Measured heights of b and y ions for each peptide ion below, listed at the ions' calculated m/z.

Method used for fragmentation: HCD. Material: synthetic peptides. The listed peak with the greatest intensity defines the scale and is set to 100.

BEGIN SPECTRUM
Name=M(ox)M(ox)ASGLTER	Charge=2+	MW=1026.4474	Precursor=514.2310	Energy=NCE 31
Mass|Relative intensity|annotation
880.419|7|y8+
733.384|100|y7+
662.347|89|y6+
623.253|1|b6+
575.315|30|y5+
518.293|8|y4+
510.169|1|b5+
453.147|3|b4+
440.713|9|y8++
405.209|24|y3+
366.115|8|b3+
331.677|1|y6++
304.162|6|y2+
295.078|36|b2+
259.650|1|y4++
175.119|20|y1+
END SPECTRUM

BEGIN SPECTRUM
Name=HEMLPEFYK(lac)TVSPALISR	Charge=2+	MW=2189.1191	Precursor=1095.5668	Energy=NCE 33
Mass|Relative intensity|annotation
1924.025|12|y16+
1792.984|10|y15+
1679.900|100|y14+
1582.848|7|y13+
1453.805|13|y12+
1447.693|2|b11+
1306.737|18|y11+
1143.673|17|y10+
1047.460|2|b8+
943.557|20|y9+
884.397|3|b7+
842.509|9|y8+
840.454|3|y14++
743.441|18|y7+
737.329|6|b6+
656.409|17|y6+
511.233|42|b4+
488.319|3|y4+
398.149|74|b3+
375.235|3|y3+
267.109|80|b2+
262.151|6|y2+
175.119|7|y1+
END SPECTRUM

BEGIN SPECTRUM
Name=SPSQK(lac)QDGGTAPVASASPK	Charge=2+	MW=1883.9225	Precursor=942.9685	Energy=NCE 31
Mass|Relative intensity|annotation
1641.771|2|b17+
1485.754|29|y15+
1396.670|1|b14+
1325.633|3|b13+
1285.638|75|y14+
1157.580|87|y13+
1042.553|76|y12+
985.531|8|y11+
928.510|26|y10+
900.406|17|b8+
899.453|10|y18++
843.384|28|b7+
827.462|37|y9+
756.425|100|y8+
728.357|17|b6+
659.372|2|y7+
643.323|5|y14++
600.299|46|b5+
565.260|8|b11++
560.304|60|y6+
489.267|64|y5+
402.235|7|y4+
400.183|28|b4+
331.198|53|y3+
272.124|14|b3+
244.166|69|y2+
185.092|46|b2+
147.113|25|y1+
END SPECTRUM

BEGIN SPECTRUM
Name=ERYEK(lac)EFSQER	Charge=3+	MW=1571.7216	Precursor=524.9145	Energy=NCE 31
Mass|Relative intensity|annotation
907.416|33|b6+
795.363|9|y6+
778.373|52|b5+
666.321|66|y5+
519.252|99|y4+
449.214|19|b3+
432.220|30|y3+
389.690|8|b5++
333.664|2|y5++
304.162|12|y2+
286.151|15|b2+
216.614|6|y3++
175.119|100|y1+
END SPECTRUM